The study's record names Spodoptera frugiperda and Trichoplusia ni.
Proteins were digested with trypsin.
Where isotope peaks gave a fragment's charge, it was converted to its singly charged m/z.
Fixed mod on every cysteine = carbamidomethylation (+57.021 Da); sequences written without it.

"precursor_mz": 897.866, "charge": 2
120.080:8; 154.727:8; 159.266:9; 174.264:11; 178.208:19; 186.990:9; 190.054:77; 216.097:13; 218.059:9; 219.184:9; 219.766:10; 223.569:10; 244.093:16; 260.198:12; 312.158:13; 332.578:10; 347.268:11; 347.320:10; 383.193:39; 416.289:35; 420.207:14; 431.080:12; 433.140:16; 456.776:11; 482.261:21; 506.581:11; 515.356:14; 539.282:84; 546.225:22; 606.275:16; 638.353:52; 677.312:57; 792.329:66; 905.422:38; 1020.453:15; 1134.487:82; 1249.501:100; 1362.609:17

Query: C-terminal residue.
R, that is, arginine.

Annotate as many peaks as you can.
420.21 y3+, 606.28 y5+, 677.31 y6+, 792.33 y7+, 905.42 y8+, 1020.45 y9+, 1134.49 y11+, 1249.50 y12+, 1362.61 y13+, 190.05 b1+, 433.14 b3+, 546.23 b4+, 216.10 EN-CO internal, 244.09 EN internal

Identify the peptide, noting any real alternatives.
[+42.0106]-M[+15.9949]ENLDGGDIDAGENMR (almost certain, 99%)

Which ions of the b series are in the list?
b1, b3 and b4.

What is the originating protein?
ascorbate ferrireductase (transmembrane) (LOC113508296, A0A7E5X1K1, Trichoplusia ni), residues 1 to 16.